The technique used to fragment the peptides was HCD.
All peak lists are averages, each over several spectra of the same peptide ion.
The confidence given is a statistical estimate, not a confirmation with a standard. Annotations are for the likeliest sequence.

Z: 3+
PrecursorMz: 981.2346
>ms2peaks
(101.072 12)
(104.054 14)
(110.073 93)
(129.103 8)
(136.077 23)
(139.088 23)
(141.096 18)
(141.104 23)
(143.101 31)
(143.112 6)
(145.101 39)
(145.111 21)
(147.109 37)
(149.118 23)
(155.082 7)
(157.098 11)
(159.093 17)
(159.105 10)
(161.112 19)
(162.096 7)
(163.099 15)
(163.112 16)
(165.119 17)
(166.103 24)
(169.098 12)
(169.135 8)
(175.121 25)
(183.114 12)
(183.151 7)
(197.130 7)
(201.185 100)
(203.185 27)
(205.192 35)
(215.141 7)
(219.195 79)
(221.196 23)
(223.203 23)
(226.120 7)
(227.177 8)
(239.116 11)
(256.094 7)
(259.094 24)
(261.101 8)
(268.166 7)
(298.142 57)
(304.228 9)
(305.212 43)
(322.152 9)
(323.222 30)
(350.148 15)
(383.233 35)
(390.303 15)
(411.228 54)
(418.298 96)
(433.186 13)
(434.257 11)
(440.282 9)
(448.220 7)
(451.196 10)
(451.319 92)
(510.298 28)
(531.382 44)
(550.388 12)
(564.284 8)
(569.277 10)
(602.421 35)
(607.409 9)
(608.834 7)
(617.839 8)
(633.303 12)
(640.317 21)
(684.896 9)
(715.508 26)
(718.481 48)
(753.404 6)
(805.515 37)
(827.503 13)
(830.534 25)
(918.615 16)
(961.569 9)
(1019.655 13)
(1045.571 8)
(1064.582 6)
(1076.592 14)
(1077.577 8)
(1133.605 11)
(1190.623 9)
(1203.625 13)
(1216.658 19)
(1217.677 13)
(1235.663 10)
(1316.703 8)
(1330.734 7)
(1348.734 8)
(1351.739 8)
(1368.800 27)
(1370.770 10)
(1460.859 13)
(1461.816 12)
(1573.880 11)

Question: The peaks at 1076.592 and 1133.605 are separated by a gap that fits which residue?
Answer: With a residue mass of 57.021, glycine (G) matches the gap of 57.013.

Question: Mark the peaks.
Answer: y1 at 451.319; y2 at 550.388; y4 at 718.481; y5 at 805.515; y6 at 918.615; y7 at 1019.655; y10 at 1368.800; y10²⁺ at 684.896; b1 at 418.298; b2 at 531.382; b3 at 602.421; b4 at 715.508; b5 at 830.534; b6 at 961.569; b7 at 1076.592; b8 at 1133.605; b11 at 1460.859; y10-NH3 at 1351.739; b9-H2O at 1216.658; a1 at 390.303; int PAV at 268.166; int PDH at 350.148; int PDHT at 451.196; int PDHTI at 564.284; M immonium at 104.054; H immonium at 110.073; whole tag at 305.212; b9-H2O+i at 1217.677

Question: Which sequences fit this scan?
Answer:
* [iTRAQ8plex]-LIAIDMDGTLLLPDHTISPAVK[iTRAQ8plex] (99%)

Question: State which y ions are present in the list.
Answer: y1, y2, y4, y5, y6, y7 and y10.

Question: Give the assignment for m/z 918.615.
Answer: m/z: 918.615 | Ion: y6 | Description: the last 6 residues (ISPAVK), charge 1+

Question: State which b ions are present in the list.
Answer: b1, b2, b3, b4, b5, b6, b7, b8 and b11.

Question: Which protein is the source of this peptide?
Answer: Sugar phosphatase YidA (yidA, P0A8Y5), residues 5 to 26.